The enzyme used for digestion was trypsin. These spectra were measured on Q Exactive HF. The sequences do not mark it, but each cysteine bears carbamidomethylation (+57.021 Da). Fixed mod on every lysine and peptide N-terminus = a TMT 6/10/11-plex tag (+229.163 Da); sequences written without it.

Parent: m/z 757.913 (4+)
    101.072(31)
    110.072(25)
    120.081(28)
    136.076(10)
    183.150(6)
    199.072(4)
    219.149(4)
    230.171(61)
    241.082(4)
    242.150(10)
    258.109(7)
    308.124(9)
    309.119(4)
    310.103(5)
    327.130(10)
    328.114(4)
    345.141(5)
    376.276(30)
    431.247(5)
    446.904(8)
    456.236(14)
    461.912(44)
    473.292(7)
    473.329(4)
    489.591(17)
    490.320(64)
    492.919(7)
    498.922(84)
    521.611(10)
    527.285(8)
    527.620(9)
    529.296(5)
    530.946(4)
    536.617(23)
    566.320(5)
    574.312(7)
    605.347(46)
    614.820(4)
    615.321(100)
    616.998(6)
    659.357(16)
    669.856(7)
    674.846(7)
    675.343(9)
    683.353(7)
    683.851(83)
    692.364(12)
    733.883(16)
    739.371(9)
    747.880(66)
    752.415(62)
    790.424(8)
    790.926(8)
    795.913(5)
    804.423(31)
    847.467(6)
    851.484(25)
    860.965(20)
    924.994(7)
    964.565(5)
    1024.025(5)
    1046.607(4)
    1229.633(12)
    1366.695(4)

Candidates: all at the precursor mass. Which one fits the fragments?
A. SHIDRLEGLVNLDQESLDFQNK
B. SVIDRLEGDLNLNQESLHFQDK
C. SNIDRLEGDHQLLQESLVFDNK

C

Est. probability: 0.99
Peaks accounted for: {"imm Q": 101.072, "imm H": 110.072, "imm F": 120.081, "whole tag": 230.171, "int(QL)": 242.150, "int(QE)": 258.109, "int(QES-H2O)": 327.130, "int(QES)": 345.141, "y1": 376.276, "b2": 431.247, "b10^3": 456.236, "y2-NH3": 473.292, "y2": 490.320, "b11^3": 498.922, "b7^2": 529.296, "b12^3": 536.617, "b13^3": 574.312, "y3": 605.347, "b9^2": 615.321, "b14^3": 616.998, "b4": 659.357, "b10-H2O^2": 674.846, "b10-NH3^2": 675.343, "b10^2": 683.851, "b11-NH3^2": 739.371, "b11^2": 747.880, "y4": 752.415, "b12-NH3^2": 795.913, "b12^2": 804.423, "y5": 851.484, "b13^2": 860.965, "b14^2": 924.994, "y6": 964.565, "b16-H2O^2": 1024.025, "b9": 1229.633, "b10": 1366.695}